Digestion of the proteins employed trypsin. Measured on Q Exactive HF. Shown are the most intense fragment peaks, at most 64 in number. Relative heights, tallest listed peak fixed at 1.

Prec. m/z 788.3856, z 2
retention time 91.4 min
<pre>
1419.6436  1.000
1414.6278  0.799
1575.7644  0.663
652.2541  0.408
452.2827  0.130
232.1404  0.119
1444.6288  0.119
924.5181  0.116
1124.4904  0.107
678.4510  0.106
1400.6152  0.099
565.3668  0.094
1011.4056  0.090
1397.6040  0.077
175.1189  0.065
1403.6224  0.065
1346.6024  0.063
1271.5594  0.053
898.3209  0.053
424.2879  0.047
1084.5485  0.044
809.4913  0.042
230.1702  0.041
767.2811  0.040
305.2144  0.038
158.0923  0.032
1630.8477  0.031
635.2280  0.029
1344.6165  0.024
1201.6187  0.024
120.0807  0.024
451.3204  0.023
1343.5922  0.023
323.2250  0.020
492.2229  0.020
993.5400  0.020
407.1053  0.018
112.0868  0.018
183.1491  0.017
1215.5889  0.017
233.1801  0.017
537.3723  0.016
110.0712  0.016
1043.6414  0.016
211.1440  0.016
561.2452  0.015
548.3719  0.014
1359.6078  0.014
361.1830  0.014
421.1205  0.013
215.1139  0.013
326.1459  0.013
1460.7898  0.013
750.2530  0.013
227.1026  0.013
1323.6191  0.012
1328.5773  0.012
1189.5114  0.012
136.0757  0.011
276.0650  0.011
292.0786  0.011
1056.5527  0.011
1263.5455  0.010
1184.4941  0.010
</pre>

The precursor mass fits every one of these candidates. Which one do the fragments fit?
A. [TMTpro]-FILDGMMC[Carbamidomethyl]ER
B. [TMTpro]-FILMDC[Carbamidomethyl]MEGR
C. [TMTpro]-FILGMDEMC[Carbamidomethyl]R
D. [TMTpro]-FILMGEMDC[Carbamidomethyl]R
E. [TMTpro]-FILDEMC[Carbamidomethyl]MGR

Choose B, [TMTpro]-FILMDC[Carbamidomethyl]MEGR. Totals of matched b and y ions: 7 for A, 16 for B, 7 for C, 9 for D and 9 for E.

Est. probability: 99%
Labelled peaks: precursor (1575.76), y5 (652.25), b1 (452.28), y2 (232.14), b5 (924.52), y9 (1124.49), b3 (678.45), b2 (565.37), y8 (1011.41), y1 (175.12), y7 (898.32), a1 (424.29), b6 (1084.55), b4 (809.49), y6 (767.28), whole tag (305.21), y1-17 (158.09), y5-17 (635.23), F immonium (120.08), y4 (492.22), int. MDC[Carbamidomethyl] (407.11), R-17 immonium (112.09), b7 (1215.59), a2 (537.37), y3 (361.18), int. C[Carbamidomethyl]ME (421.12), y2-17 (215.11), y6-17 (750.25), a6 (1056.55)